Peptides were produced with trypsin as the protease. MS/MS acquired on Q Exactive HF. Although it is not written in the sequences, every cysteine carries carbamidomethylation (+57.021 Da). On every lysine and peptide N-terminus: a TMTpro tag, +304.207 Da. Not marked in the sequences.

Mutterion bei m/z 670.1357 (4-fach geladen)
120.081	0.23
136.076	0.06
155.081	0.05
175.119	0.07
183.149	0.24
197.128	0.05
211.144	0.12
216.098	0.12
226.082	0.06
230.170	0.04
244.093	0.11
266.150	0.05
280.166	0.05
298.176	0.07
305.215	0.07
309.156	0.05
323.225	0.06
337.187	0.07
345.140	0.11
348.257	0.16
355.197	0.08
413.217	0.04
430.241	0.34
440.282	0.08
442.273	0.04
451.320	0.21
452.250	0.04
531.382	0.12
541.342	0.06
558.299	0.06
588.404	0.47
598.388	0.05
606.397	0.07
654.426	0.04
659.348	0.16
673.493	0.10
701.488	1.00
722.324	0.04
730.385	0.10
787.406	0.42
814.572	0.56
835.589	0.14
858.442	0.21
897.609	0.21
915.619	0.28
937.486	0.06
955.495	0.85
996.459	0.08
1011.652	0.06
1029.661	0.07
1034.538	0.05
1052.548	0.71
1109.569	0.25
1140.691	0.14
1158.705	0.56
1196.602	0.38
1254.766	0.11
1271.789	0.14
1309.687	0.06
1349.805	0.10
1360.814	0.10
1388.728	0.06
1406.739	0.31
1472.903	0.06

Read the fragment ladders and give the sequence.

For precursor m/z 670.1357 and charge 4+: neutral mass 2676.514 Da.

y series, C-terminal end first, starting from the mass of water plus a proton (19.018):
y1 175.119: +156.101 = R
y ion 430.241: +255.122 = an unresolved gap
y ion 558.299: +128.058 = Q
y ion 659.348: +101.049 = T
y ion 730.385: +71.037 = A
y ion 787.406: +57.021 = G
y ion 858.442: +71.036 = A
y ion 955.495: +97.053 = P
y ion 1052.548: +97.053 = P
y ion 1109.569: +57.021 = G
y ion 1196.602: +87.033 = S
y ion 1309.687: +113.085 = L/I
y ion 1406.739: +97.052 = P
From: last y ion; to: whole peptide (MH+); difference: 1270.78 = an unresolved gap

b series from the N-terminal end, starting value H+ (1.007):
b2 531.382: +530.375 = perhaps L/I + L/I, after taking off the terminal +304.21
b3 588.404: +57.022 = G
b4 701.488: +113.084 = L/I
b5 814.572: +113.084 = L/I
b6 915.619: +101.047 = T
b7 1029.661: +114.042 = N
b8 1158.705: +129.044 = E
b9 1271.789: +113.084 = L/I

What the steps support is [gap 530.375]GLLTNELPLSGPPAGATQ[gap 255.122]R; they leave the rest open. Mass does not tell L from I, so L stands for either.

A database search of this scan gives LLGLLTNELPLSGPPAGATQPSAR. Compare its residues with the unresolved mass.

(tmtpro)-LL accounts for the 530.375 gap (calc. 530.375).
PSA accounts for the 255.122 gap (calc. 255.122).
Peptide mass: 2676.514 Da (calculated).

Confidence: confident
Interpreted peaks: 155.081 internal-GP; 175.119 y1; 183.149 internal-LP-28; 211.144 internal-LP; 216.098 internal-TN; 226.082 internal-NE-18; 244.093 internal-NE; 266.150 internal-PPA; 280.166 internal-PLS-18; 298.176 internal-PLS; 305.215 cleaved tag; 345.140 internal-TNE; 355.197 internal-PLSG; 413.217 y4-17; 430.241 y4; 452.250 internal-PLSGP; 531.382 b2; 558.299 y5; 588.404 b3; 659.348 y6; 673.493 a4; 701.488 b4; 730.385 y7; 787.406 y8; 814.572 b5; 858.442 y9; 897.609 b6-18; 915.619 b6; 937.486 y10-18; 955.495 y10; 1011.652 b7-18; 1029.661 b7; 1034.538 y11-18; 1052.548 y11; 1109.569 y12; 1140.691 b8-18; 1158.705 b8; 1196.602 y13; 1254.766 b9-17; 1271.789 b9; 1309.687 y14; 1388.728 y15-18; 1406.739 y15